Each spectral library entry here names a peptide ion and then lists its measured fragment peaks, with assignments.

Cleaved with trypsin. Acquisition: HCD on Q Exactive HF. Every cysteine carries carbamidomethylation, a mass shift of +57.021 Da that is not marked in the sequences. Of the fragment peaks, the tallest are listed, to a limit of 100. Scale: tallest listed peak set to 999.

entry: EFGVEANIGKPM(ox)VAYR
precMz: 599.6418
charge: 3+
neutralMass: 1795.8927
peak_list:
- [157.098, 67, "internal GV"]
- [168.351, 38]
- [186.088, 102, "internal AN"]
- [186.123, 85, "internal GK"]
- [210.080, 140]
- [225.913, 77]
- [231.114, 166]
- [232.062, 999]
- [234.056, 67]
- [249.124, 381, "a2"]
- [254.047, 44]
- [259.108, 190, "b2-H2O"]
- [266.037, 49]
- [277.118, 71, "b2"]
- [286.140, 65, "internal GVE"]
- [297.121, 86, "internal EAN-H2O"]
- [315.129, 119, "internal EAN"]
- [334.140, 64, "b3"]
- [376.693, 115, "y6++"]
- [387.204, 245]
- [409.220, 59, "y3"]
- [415.200, 116, "b4-H2O"]
- [462.969, 47]
- [469.249, 109, "y8++"]
- [525.794, 104, "y9++"]
- [550.820, 53]
- [582.810, 159, "y10++"]
- [586.334, 103, "y11-CH4SO++"]
- [618.332, 220, "y11++"]
- [619.852, 57]
- [650.854, 118, "y12-CH4SO++"]
- [673.848, 89, "y12-H2O++"]
- [682.855, 251, "y12++"]
- [688.380, 304, "y6-CH4SO"]
- [728.900, 64, "y14-CH4SO++"]
- [729.407, 83, "y14-CH4SO++ isotope"]
- [752.378, 521, "y6"]
- [760.900, 161, "y14++"]
- [873.506, 127]
- [874.524, 79]
- [937.498, 323, "y8"]
- [1199.329, 49]
Probability correct: 0.99

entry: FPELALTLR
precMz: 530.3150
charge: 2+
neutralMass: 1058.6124
peak_list:
- [120.081, 712, "imm(F)"]
- [129.103, 80]
- [133.086, 81]
- [136.076, 29]
- [147.113, 23]
- [166.087, 31]
- [169.134, 31]
- [171.113, 24]
- [173.130, 25]
- [175.119, 130, "y1"]
- [185.165, 20]
- [197.128, 29, "internal LT-H2O"]
- [199.109, 252, "internal PE-CO"]
- [210.080, 29]
- [215.140, 63, "internal LT"]
- [217.134, 228, "a2"]
- [221.129, 160]
- [225.908, 67]
- [227.103, 439, "internal PE"]
- [245.129, 194, "b2"]
- [251.150, 21]
- [261.160, 25]
- [288.204, 45, "y2"]
- [340.188, 154, "internal PEL"]
- [372.224, 27, "y3-NH3"]
- [374.173, 147, "b3"]
- [383.877, 29]
- [389.252, 136, "y3"]
- [411.225, 65, "internal PELA"]
- [447.777, 89, "y8-H2O++"]
- [456.780, 876, "y8++"]
- [457.202, 30]
- [487.259, 29, "b4"]
- [502.335, 274, "y4"]
- [510.255, 35]
- [522.295, 30]
- [539.317, 29]
- [556.335, 27]
- [563.247, 28]
- [573.374, 729, "y5"]
- [640.299, 31]
- [686.458, 937, "y6"]
- [717.412, 31]
- [726.407, 27]
- [797.489, 102, "y7-H2O"]
- [798.481, 47, "y7-NH3"]
- [809.397, 73]
- [810.406, 148]
- [811.389, 42]
- [815.499, 999, "y7"]
- [912.563, 284, "y8"]
- [929.561, 29]
Probability correct: 0.99

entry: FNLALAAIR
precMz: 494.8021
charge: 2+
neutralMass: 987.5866
peak_list:
- [110.072, 599]
- [110.081, 42]
- [113.072, 36]
- [120.081, 780, "imm(F)"]
- [129.066, 57]
- [129.102, 113]
- [130.087, 68]
- [131.082, 55]
- [134.994, 34]
- [136.076, 134]
- [143.118, 518]
- [147.113, 111]
- [157.133, 39]
- [159.077, 30]
- [171.114, 205]
- [175.087, 34]
- [175.119, 97, "y1"]
- [184.108, 38]
- [185.093, 46]
- [185.129, 47]
- [187.145, 71]
- [195.113, 33]
- [200.139, 57]
- [210.081, 29]
- [213.124, 107]
- [217.098, 168]
- [224.104, 68]
- [225.908, 55]
- [226.155, 82]
- [228.134, 64]
- [234.124, 109, "a2"]
- [242.115, 117]
- [244.166, 400]
- [245.093, 141, "b2-NH3"]
- [256.167, 35, "internal ALA"]
- [262.120, 737, "b2"]
- [262.155, 35]
- [285.133, 44]
- [298.177, 35]
- [299.172, 34, "internal NLA"]
- [313.151, 70]
- [323.210, 62]
- [327.202, 29, "internal ALAA"]
- [330.181, 100]
- [341.219, 999]
- [356.195, 44]
- [357.185, 34]
- [358.179, 34, "b3-NH3"]
- [359.241, 77, "y3"]
- [375.203, 125, "b3"]
- [401.220, 152]
- [414.210, 55]
- [418.219, 30]
- [430.279, 347, "y4"]
- [441.799, 33]
- [446.243, 35, "b4"]
- [454.305, 31]
- [470.250, 32]
- [474.753, 31]
- [477.825, 125]
- [479.609, 29]
- [517.289, 43]
- [517.784, 36]
- [535.300, 71]
- [543.362, 648, "y5"]
- [548.292, 56]
- [568.303, 36]
- [573.813, 36]
- [582.325, 68]
- [587.326, 31]
- [596.320, 116]
- [598.821, 59]
- [599.314, 48]
- [614.400, 787, "y6"]
- [617.365, 42]
- [617.834, 43]
- [618.351, 48]
- [622.838, 36]
- [623.333, 41]
- [631.836, 64]
- [641.355, 36]
- [644.860, 108]
- [664.349, 49]
- [670.350, 29]
- [672.358, 30]
- [677.857, 95]
- [682.361, 37]
- [698.365, 61]
- [713.362, 55]
- [718.903, 34]
- [727.485, 576, "y7"]
- [754.423, 47]
- [775.445, 32]
- [811.446, 84]
- [835.425, 51]
- [836.439, 35]
- [841.525, 141, "y8"]
- [941.484, 34]
- [948.511, 101]
- [982.510, 47]
Probability correct: 0.99